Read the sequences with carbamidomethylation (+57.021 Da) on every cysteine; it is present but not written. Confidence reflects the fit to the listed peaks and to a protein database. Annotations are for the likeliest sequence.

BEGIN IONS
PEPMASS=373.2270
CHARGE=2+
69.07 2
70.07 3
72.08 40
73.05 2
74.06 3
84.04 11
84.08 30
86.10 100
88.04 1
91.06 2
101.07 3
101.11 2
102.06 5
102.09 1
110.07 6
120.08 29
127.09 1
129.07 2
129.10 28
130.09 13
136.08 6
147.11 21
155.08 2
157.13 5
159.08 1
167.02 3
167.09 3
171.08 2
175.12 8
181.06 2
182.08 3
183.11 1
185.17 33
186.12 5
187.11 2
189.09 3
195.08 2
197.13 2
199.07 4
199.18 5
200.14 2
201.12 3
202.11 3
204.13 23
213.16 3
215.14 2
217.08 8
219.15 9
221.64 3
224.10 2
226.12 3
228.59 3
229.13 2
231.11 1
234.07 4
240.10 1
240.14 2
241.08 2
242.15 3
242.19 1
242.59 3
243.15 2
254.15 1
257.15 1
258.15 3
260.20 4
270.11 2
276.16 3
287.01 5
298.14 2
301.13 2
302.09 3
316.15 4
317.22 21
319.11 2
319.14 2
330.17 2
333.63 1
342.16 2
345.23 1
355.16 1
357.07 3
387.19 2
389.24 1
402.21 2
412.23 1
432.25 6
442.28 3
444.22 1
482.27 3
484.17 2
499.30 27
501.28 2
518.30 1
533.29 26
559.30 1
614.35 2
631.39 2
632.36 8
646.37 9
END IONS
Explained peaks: 72.08 -> Imm-V; 74.06 -> Imm-T; 84.08 -> Imm-K-NH3; 86.10 -> Imm-L/I; 101.11 -> Imm-K; 129.10 -> y1-H2O; 130.09 -> y1-NH3; 147.11 -> y1; 186.12 -> y2-H2O; 187.11 -> y2-NH3; 197.13 -> b2-H2O; 204.13 -> y2; 215.14 -> b2; 298.14 -> internal TVN[Deamidated]-H2O; 316.15 -> internal TVN[Deamidated]; 317.22 -> y3; 432.25 -> y4; 614.35 -> y6-H2O; 632.36 -> y6
Likeliest peptide: LTVN[Deamidated]IGK 99%
Molecular formula: C33H60N8O11
Calculated monoisotopic mass: 744.4382 Da
Backbone bonds with an ion: 6 of 6
Precursor neutral mass: 744.439 Da

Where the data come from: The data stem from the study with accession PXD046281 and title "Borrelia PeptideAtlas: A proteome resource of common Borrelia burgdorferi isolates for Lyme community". Source species: Borreliella burgdorferi. Experimental condition: run type: fraction series; strain: B31-5A4; extract: total proteome, high pH reversed-phase fractionation; fraction: fraction 13.